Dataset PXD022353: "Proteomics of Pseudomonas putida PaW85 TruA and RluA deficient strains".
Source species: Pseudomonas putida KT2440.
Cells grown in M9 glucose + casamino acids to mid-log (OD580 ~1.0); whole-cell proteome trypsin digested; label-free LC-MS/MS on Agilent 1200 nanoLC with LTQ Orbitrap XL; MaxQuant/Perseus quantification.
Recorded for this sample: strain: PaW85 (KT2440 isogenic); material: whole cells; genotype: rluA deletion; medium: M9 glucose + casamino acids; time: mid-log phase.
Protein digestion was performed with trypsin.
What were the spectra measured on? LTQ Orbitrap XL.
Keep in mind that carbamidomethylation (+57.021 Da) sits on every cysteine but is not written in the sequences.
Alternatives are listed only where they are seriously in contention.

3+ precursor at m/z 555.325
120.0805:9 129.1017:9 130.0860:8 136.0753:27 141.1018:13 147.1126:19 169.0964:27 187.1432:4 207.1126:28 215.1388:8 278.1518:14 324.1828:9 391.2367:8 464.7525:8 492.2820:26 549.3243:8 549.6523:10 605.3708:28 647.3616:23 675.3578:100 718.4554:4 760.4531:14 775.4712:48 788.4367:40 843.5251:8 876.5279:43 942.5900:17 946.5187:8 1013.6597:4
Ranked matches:
1. SGRVFGALTGLLTLMK (firm)
Molecular formula: C75H130N20O20S
Explained intensity: 77%
Cleavages seen: 10 of 15
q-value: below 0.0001
Protein match: Argininosuccinate lyase (argH, P59618)
Residues: 301-316
Organism: Pseudomonas putida
Precursor neutral mass: 1662.953 Da
Fragment annotation: Imm-F = 120.0805 | y1-18 = 129.1017 | y1-17 = 130.0860 | y1 = 147.1126 | int. LT-28 = 187.1432 | int. LT = 215.1388 | y2 = 278.1518 | y3 = 391.2367 | b10-18^2 = 464.7525 | y4 = 492.2820 | precursor-18^3 = 549.3243 | precursor-17^3 = 549.6523 | y5 = 605.3708 | a7 = 647.3616 | b7 = 675.3578 | y6 = 718.4554 | y14^2 = 760.4531 | y7 = 775.4712 | b8 = 788.4367 | y8 = 876.5279 | b10 = 946.5187